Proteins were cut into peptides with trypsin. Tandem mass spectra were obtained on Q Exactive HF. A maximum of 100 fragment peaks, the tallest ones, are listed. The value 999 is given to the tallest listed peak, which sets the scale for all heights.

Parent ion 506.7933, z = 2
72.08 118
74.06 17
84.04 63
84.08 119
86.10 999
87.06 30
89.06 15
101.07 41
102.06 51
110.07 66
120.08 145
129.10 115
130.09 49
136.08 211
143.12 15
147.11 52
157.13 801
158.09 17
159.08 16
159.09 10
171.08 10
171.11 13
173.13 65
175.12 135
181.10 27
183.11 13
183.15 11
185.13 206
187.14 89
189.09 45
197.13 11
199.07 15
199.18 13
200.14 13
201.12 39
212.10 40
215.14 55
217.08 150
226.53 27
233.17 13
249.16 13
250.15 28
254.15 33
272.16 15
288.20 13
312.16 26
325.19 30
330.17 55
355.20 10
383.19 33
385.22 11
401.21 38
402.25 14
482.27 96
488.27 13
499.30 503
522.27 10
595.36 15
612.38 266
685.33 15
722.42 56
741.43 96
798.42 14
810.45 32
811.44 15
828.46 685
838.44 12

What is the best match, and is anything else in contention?
AISQ[+0.9840]LPNLR
Estimated confidence: 0.99

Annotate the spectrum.
| m/z | ion |
|---|---|
| 86.10 | immonium L/I |
| 87.06 | immonium N |
| 157.13 | a2 |
| 158.09 | y1-NH3 |
| 173.13 | internal-IS-CO |
| 175.12 | y1 |
| 183.11 | internal-IS-H2O |
| 185.13 | b2 |
| 189.09 | internal-SQ[+0.9840]-CO |
| 199.07 | internal-SQ[+0.9840]-H2O |
| 201.12 | internal-IS |
| 212.10 | internal-PN |
| 217.08 | internal-SQ[+0.9840] |
| 250.15 | y4++ |
| 254.15 | b3-H2O |
| 272.16 | b3 |
| 288.20 | y2 |
| 312.16 | internal-ISQ[+0.9840]-H2O |
| 325.19 | internal-LPN |
| 330.17 | internal-ISQ[+0.9840] |
| 383.19 | b4-H2O |
| 385.22 | y3-NH3 |
| 401.21 | b4 |
| 402.25 | y3 |
| 482.27 | y4-NH3 |
| 499.30 | y4 |
| 595.36 | y5-NH3 |
| 612.38 | y5 |
| 741.43 | y6 |
| 810.45 | y7-H2O |
| 811.44 | y7-NH3 |
| 828.46 | y7 |

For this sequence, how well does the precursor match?
The calculated value is m/z 506.7929, and the resulting error is +0.7 ppm.

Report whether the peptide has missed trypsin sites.
No, none.